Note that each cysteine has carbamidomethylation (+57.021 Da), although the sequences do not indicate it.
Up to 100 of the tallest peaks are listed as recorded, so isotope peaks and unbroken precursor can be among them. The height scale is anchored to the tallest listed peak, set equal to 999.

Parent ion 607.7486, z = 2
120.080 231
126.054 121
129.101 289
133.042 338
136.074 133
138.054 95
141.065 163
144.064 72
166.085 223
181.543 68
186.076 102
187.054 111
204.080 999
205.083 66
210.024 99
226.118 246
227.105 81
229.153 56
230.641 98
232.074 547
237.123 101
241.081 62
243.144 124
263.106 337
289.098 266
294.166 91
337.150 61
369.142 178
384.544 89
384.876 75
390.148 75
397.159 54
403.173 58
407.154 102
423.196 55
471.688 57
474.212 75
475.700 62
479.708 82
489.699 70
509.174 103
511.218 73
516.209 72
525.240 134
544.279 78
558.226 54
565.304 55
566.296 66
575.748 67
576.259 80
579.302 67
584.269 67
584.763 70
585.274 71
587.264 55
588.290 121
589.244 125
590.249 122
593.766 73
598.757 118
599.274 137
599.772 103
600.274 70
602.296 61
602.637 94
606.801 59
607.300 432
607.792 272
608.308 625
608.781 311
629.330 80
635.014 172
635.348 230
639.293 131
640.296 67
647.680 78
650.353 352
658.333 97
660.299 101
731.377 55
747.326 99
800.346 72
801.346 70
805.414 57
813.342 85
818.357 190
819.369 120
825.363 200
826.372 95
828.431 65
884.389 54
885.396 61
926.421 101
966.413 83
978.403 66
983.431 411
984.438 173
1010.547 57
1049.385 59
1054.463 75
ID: CAGTGENKCAF (near certain, 99%)
PTMs: only the fixed ones
Molecular formula: C48H75N15O18S2
Calculated mass: 1213.4856 Da
From protein: Lactotransferrin (LTF, P02788)
Location: 192-202
Organism: Homo sapiens
Observed mass: 1213.483 Da
Order not shown by the fragments: G5-E6
Peak identities:
y1 166.09
y2 237.12
y3 397.16
y4 525.24
y5 639.29
y7 825.36
y8 926.42
y9 983.43
y10 1054.46
b2 232.07
b3 289.10
b4 390.15
b8 818.36
b9^2 489.70
y9-17 966.41
b8-18 800.35
b10-18^2 516.21
a1 133.04
a2 204.08
parent-18^2 598.76
int NKCA 474.21
immonium F 120.08
a2 isotope 205.08
y5 isotope 640.30
b8-18 isotope 801.35
y7 isotope 826.37
y9 isotope 984.44

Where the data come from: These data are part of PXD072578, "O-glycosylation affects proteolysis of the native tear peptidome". Sample organism: Homo sapiens. The sample: material: tear fluid; extract: endogenous peptides (10 kDa filtrate). These are peptides measured without any protease digest. Recorded with HCD fragmentation (instrument: Orbitrap Eclipse).